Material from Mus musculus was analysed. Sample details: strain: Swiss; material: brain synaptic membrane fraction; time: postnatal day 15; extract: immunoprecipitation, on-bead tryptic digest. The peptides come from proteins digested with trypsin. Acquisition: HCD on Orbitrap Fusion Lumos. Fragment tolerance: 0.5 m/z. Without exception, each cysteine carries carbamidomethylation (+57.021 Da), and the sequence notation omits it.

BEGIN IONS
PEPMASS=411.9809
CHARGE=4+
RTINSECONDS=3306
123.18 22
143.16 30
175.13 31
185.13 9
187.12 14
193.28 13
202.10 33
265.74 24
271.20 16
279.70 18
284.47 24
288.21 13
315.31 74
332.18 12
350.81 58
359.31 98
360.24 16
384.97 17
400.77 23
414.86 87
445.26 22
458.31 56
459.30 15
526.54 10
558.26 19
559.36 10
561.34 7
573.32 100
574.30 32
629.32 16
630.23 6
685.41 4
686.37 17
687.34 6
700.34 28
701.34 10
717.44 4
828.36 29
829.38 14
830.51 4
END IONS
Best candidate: HGHLIAAQMLDVAIR
P(correct): 0.99
Formula: C72H121N23O19S; Intensity explained: 76%; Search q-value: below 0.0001; Source protein: AP-3 complex subunit delta-1 (Ap3d1, O54774); Location: 433-447; Precursor neutral mass: 1643.894 Da
Annotated peaks: 175.13 y1, 271.20 y2-NH3, 279.70 b5²⁺, 288.21 y2, 315.31 b6²⁺, 332.18 b3, 350.81 b7²⁺, 359.31 y3, 360.24 y3 isotope, 414.86 b8²⁺, 445.26 b4, 458.31 y4, 459.30 y4 isotope, 558.26 b5, 573.32 y5, 574.30 y5 isotope, 629.32 b6, 630.23 b6 isotope, 686.37 y6, 687.34 y6 isotope, 700.34 b7, 701.34 b7 isotope, 828.36 b8, 829.38 b8 isotope